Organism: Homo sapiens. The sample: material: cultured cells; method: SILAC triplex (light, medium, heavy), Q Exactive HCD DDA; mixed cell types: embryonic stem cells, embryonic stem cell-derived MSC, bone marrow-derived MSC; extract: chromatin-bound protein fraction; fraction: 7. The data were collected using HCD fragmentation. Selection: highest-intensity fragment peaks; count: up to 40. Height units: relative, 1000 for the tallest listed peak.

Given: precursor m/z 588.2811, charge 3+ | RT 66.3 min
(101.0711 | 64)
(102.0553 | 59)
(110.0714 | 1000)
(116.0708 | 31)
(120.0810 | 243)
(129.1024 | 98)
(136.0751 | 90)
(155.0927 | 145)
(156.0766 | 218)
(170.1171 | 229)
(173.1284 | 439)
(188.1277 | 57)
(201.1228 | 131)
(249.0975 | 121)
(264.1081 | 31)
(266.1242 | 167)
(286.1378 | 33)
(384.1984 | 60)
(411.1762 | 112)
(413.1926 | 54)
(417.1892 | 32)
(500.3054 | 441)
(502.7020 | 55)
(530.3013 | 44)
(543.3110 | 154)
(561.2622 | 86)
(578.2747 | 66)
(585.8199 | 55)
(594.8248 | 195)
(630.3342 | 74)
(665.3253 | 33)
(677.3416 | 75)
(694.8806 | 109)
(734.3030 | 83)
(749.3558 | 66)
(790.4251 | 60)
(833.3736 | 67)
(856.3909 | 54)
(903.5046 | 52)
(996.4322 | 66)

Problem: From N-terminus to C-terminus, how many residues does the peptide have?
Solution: 15 residues.

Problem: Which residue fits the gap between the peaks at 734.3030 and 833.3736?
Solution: A residue mass of 99.0684, that of valine (V), matches the observed gap of 99.0706.

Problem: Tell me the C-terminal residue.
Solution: H, histidine.

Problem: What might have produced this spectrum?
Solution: HQPAPVHYVSFQSEH, firm, 99%

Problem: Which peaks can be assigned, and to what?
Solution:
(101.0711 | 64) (immonium Q)
(102.0553 | 59) (immonium E)
(110.0714 | 1000) (immonium H)
(116.0708 | 31) (unassigned)
(120.0810 | 243) (immonium F)
(129.1024 | 98) (unassigned)
(136.0751 | 90) (immonium Y)
(155.0927 | 145) (unassigned)
(156.0766 | 218) (y1)
(170.1171 | 229) (unassigned)
(173.1284 | 439) (unassigned)
(188.1277 | 57) (unassigned)
(201.1228 | 131) (unassigned)
(249.0975 | 121) (b2-17)
(264.1081 | 31) (unassigned)
(266.1242 | 167) (b2)
(286.1378 | 33) (unassigned)
(384.1984 | 60) (b7^2)
(411.1762 | 112) (unassigned)
(413.1926 | 54) (unassigned)
(417.1892 | 32) (y7^2)
(500.3054 | 441) (unassigned)
(502.7020 | 55) (unassigned)
(530.3013 | 44) (unassigned)
(543.3110 | 154) (unassigned)
(561.2622 | 86) (unassigned)
(578.2747 | 66) (unassigned)
(585.8199 | 55) (unassigned)
(594.8248 | 195) (unassigned)
(630.3342 | 74) (b6)
(665.3253 | 33) (y11^2)
(677.3416 | 75) (unassigned)
(694.8806 | 109) (unassigned)
(734.3030 | 83) (y6)
(749.3558 | 66) (y13^2)
(790.4251 | 60) (unassigned)
(833.3736 | 67) (y7)
(856.3909 | 54) (unassigned)
(903.5046 | 52) (unassigned)
(996.4322 | 66) (y8)

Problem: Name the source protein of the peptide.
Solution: Supervillin (SVIL, O95425), residues 332 to 346.

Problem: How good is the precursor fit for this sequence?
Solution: The m/z calculates to 588.2814, so the error is -0.5 ppm.